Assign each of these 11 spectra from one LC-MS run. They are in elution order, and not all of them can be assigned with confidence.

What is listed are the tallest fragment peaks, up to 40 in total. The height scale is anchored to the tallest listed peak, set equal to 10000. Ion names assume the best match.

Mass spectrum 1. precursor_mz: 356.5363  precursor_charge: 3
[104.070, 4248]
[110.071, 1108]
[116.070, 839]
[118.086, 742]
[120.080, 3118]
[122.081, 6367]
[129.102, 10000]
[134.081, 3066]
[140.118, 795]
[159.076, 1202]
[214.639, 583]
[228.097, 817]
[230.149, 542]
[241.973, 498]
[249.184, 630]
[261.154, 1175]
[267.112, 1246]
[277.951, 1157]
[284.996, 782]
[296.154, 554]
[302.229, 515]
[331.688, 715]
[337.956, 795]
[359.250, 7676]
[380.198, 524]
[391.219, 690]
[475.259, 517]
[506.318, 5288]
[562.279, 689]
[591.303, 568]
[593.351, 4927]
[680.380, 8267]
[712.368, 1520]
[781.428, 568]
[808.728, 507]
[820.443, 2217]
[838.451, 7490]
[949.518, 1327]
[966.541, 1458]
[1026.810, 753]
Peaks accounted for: no assignments
Match: unassigned

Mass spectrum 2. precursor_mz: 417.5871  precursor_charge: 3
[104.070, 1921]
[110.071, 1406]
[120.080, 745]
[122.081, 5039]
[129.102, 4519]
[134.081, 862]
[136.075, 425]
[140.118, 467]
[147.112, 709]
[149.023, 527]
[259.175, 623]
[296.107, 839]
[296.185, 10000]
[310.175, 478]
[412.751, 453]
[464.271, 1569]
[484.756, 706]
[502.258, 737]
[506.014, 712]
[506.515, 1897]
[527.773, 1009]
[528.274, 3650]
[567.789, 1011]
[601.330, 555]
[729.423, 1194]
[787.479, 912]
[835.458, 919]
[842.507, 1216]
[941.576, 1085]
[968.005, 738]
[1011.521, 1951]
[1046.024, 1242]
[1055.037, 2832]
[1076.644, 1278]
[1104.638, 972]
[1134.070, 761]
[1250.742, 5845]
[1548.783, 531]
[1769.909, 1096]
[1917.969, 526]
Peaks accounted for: 147.112 y(1) +K, 310.175 y(2) +Y, 787.479 y(6), 464.271 b(4), 601.330 b(5) +H, 729.423 b(6) +K, 842.507 b(7) +L, 941.576 b(8) +V, 1104.638 b(9) +Y, 129.102 y(1)-H2O, 412.751 b(7)-H2O²⁺, 1076.644 a(9), 1250.742 p, 110.071 imm H, 136.075 imm Y
Match: RGLHHKLVYK - 0.98
Modifications: none | Theoretical neutral mass: 1249.7408 Da | Explained intensity: 35% | Cleavages seen: 6 of 9 | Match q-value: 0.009 | Order not fixed by the main ion series: R1-H4

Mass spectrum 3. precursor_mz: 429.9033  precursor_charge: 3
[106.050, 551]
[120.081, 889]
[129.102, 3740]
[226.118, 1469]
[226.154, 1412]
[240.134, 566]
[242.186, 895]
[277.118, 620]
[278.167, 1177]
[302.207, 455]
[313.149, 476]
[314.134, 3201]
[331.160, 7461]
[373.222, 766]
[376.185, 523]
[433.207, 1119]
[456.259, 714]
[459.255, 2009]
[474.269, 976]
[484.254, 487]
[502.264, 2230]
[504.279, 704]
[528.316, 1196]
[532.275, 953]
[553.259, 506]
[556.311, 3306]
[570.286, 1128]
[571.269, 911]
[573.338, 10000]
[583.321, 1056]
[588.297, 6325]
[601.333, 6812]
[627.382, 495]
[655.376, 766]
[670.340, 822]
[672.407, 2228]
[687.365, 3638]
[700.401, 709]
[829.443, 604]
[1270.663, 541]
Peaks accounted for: 106.050 y(1) +S, 331.160 y(3) +PQ, 459.255 y(4) +K, 588.297 y(5) +E, 687.365 y(6) +V, 226.154 b(2) +PK, 373.222 b(3) +F, 502.264 b(4) +E, 601.333 b(5) +V, 700.401 b(6) +V, 829.443 b(7) +E, 313.149 y(3)-H2O, 314.134 y(3)-NH3, 570.286 y(5)-H2O, 571.269 y(5)-NH3, 670.340 y(6)-NH3, 484.254 b(4)-H2O, 583.321 b(5)-H2O, 474.269 a(4), 573.338 a(5), 672.407 a(6), 226.118 internal PQ, 277.118 internal FE, 376.185 internal FEV, 504.279 internal KFEV, 120.081 imm F
Match: PKFEVVEKPQS - 0.98
Modifications: none | Theoretical neutral mass: 1286.6871 Da | Explained intensity: 78% | Cleavages seen: 8 of 10 | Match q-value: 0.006 | Order not fixed by the main ion series: P1-K2, P9-Q10

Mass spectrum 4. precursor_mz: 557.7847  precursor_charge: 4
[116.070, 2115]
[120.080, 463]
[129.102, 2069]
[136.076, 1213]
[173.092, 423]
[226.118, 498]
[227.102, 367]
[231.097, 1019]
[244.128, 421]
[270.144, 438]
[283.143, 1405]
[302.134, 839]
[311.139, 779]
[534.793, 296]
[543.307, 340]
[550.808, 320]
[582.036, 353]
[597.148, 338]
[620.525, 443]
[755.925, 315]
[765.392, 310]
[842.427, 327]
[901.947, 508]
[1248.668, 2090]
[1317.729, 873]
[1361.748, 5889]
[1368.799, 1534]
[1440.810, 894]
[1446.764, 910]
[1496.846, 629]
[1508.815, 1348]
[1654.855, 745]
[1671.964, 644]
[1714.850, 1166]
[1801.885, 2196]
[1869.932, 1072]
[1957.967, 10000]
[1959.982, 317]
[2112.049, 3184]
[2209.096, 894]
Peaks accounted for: 116.070 y(1) +P, 244.128 y(2) +Q, 173.092 b(2) +TA, 302.134 b(3) +E, 226.118 y(2)-H2O, 227.102 y(2)-NH3, 120.080 imm F
Match: TAEGVLRTGSFGSHPPFKDQP - 0.90
Modifications: none | Theoretical neutral mass: 2227.1022 Da | Explained intensity: 10% | Cleavages seen: 4 of 20 | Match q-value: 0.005 | Order not fixed by the main ion series: T1-A2, G4-D19

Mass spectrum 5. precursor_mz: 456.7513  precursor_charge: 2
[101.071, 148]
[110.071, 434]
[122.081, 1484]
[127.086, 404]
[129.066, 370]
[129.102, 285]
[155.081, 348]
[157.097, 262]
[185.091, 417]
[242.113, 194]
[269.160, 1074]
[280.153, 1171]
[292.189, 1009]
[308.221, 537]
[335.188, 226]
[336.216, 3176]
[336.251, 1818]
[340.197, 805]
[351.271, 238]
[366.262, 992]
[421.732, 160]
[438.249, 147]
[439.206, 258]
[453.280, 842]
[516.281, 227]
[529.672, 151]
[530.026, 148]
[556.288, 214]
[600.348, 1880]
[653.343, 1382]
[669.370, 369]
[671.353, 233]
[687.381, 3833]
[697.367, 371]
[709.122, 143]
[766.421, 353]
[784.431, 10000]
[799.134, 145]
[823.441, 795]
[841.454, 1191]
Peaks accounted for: 269.160 y(2) +HL, 340.197 y(3) +A, 453.280 y(4) +L, 600.348 y(5) +F, 687.381 y(6) +S, 784.431 y(7) +P, 841.454 y(8) +G, 129.066 b(2) +AG, 669.370 y(6)-H2O, 335.188 y(6)-H2O²⁺, 766.421 y(7)-H2O, 823.441 y(8)-H2O, 101.071 a(2), 127.086 internal GP-CO, 155.081 internal GP, 157.097 internal PS-CO, 185.091 internal PS, 242.113 internal GPS, 516.281 internal PSFLA, 653.343 internal PSFLAH, 110.071 imm H
Match: AGPSFLAHL - 0.99
Modifications: none | Theoretical neutral mass: 911.4865 Da | Explained intensity: 67% | Cleavages seen: 7 of 8 | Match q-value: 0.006 | Order not fixed by the main ion series: H8-L9

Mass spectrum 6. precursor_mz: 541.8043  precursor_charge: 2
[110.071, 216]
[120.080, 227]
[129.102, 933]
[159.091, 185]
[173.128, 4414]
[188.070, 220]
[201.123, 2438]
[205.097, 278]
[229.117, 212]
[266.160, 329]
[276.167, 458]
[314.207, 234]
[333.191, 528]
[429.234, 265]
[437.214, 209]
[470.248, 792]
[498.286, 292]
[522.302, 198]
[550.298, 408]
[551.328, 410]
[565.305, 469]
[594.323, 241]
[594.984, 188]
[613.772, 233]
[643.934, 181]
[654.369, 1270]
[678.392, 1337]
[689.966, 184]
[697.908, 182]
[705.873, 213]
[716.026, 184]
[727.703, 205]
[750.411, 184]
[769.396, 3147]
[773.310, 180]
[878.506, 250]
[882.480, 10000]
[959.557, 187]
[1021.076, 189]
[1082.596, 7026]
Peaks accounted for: 205.097 y(1) +W, 333.191 y(2) +K, 470.248 y(3) +H, 654.369 y(5) +LA, 769.396 y(6) +D, 882.480 y(7) +L, 498.286 y(8)²⁺ +I, 201.123 b(2) +SI, 314.207 b(3) +L, 429.234 b(4) +D, 750.411 b(7) +LAH, 878.506 b(8) +K, 173.128 a(2), 1082.596 p, 229.117 internal LD, 266.160 internal HK, 437.214 internal DLAH, 110.071 imm H, 159.091 imm W
Match: SILDLAHKW - 0.98
Modifications: none | Theoretical neutral mass: 1081.5920 Da | Explained intensity: 82% | Cleavages seen: 7 of 8 | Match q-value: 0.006 | Order not fixed by the main ion series: L5-A6

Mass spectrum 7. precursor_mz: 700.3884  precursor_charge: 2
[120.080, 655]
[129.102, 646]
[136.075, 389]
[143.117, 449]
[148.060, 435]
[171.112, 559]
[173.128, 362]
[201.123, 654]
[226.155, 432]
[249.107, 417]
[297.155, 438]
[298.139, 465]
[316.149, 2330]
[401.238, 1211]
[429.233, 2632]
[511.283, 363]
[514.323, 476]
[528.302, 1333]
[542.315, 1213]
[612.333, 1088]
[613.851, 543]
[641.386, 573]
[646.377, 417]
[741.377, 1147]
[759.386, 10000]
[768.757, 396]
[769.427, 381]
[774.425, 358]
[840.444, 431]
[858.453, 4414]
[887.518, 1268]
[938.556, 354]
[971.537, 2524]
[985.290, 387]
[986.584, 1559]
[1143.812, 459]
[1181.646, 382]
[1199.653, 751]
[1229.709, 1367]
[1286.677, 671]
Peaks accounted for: 148.060 y(1) +E, 249.107 y(2) +T, 759.386 y(7), 858.453 y(8) +V, 971.537 y(9) +L, 1199.653 y(11) +DL, 1286.677 y(12) +S, 201.123 b(2) +IS, 316.149 b(3) +D, 429.233 b(4) +L, 542.315 b(5) +L, 641.386 b(6) +V, 741.377 y(7)-H2O, 840.444 y(8)-H2O, 1181.646 y(11)-H2O, 298.139 b(3)-H2O, 173.128 a(2), 401.238 a(4), 514.323 a(5), 143.117 internal LG-CO, 171.112 internal LG, 226.155 internal PK, 511.283 internal PKDLG, 612.333 internal PKDLGT
Match: ISDLLVPKDLGTE - 0.99
Modifications: none | Theoretical neutral mass: 1398.7606 Da | Explained intensity: 76% | Cleavages seen: 8 of 12 | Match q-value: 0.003 | Order not fixed by the main ion series: P7-G11

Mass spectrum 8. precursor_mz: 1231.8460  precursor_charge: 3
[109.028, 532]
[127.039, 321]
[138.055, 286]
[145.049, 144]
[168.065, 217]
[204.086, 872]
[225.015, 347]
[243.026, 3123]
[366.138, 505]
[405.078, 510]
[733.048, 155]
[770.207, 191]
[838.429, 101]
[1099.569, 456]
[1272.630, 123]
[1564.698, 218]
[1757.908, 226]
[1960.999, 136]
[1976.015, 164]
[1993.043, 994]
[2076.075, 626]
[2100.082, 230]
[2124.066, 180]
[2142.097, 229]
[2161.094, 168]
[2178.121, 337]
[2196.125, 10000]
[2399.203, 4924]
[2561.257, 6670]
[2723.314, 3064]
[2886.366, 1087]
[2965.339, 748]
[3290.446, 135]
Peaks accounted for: no assignments
Match: unidentified

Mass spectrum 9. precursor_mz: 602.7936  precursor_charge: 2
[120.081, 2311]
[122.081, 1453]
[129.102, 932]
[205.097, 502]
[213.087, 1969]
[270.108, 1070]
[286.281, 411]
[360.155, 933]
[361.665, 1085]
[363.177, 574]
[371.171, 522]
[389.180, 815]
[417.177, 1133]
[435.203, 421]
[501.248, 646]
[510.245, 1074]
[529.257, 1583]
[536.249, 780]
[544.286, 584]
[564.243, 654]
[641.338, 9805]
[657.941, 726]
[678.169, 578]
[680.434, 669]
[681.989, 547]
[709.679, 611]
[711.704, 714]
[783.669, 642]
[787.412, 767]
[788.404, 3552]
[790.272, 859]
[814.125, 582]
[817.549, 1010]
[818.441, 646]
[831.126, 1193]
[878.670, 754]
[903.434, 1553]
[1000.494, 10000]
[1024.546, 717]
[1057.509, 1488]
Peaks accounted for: 544.286 y(5), 641.338 y(6) +P, 788.404 y(7) +F, 903.434 y(8) +D, 1000.494 y(9) +P, 1057.509 y(10) +G, 529.257 y(10)²⁺, 205.097 b(2) +FG, 417.177 b(4) +PD, 564.243 b(5) +F, 389.180 a(4), 536.249 a(5), 213.087 internal PD, 270.108 internal GPD, 360.155 internal PDF, 363.177 internal PGAH, 510.245 internal PGAHF, 120.081 imm F
Match: FGPDFPGAHFL - 0.98
Modifications: none | Theoretical neutral mass: 1203.5713 Da | Explained intensity: 71% | Cleavages seen: 6 of 10 | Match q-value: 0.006 | Order not fixed by the main ion series: G7-L11

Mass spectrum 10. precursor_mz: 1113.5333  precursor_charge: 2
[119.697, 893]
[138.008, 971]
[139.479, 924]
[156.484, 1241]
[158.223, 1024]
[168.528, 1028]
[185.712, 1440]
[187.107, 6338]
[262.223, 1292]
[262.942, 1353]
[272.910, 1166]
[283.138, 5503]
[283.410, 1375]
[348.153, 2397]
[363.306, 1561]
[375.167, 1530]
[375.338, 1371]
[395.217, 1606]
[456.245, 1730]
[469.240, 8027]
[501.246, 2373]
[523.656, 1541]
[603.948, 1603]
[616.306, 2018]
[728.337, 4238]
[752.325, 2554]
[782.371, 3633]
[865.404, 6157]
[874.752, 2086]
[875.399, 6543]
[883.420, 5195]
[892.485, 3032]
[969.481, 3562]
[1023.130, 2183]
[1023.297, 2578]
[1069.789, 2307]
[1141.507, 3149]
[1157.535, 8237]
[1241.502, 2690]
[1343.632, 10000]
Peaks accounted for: 187.107 y(2) +PA, 469.240 y(5) +PGQ, 616.306 y(6) +F, 969.481 y(9) +PQQ, 1343.632 y(12) +PYN, 883.420 b(8), 752.325 b(7)-H2O, 865.404 b(8)-H2O, 283.138 internal PGQ, 348.153 internal PYS, 375.167 internal PYN, 501.246 internal PQQF, 728.337 internal PYNPQQ
Match: ATPYSSYIPYNPQQFPGQPA - 0.90
Modifications: none | Theoretical neutral mass: 2225.0429 Da | Explained intensity: 51% | Cleavages seen: 5 of 19 | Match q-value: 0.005 | Order not fixed by the main ion series: A1-I8, P9-N11, P12-Q14, P16-Q18, P19-A20

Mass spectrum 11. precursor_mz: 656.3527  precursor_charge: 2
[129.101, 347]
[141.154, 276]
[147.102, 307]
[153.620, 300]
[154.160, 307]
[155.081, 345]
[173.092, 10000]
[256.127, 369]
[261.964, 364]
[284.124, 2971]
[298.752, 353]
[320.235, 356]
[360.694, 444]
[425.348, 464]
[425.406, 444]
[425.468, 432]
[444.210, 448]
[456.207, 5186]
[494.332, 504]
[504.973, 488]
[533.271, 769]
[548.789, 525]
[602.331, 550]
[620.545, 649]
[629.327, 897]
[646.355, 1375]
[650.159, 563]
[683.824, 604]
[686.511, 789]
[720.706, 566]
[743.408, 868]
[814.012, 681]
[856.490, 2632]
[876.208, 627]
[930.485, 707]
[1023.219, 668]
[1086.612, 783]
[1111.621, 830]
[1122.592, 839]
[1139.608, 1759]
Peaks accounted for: 173.092 y(2) +PG, 456.207 y(5) +PGE, 646.355 b(6), 743.408 b(7) +P, 856.490 b(8) +I, 1139.608 b(11) +PGE, 155.081 y(2)-H2O, 284.124 y(3)-H2O, 629.327 b(6)-NH3
Match: LGITNFPIPGEPG - 0.90
Modifications: none | Theoretical neutral mass: 1310.6871 Da | Explained intensity: 61% | Cleavages seen: 4 of 12 | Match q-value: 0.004 | Order not fixed by the main ion series: L1-F6, P9-E11, P12-G13

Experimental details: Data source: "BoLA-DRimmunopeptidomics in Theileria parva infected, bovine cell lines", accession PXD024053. Species: Bos taurus. The peptides were measured without protease digestion.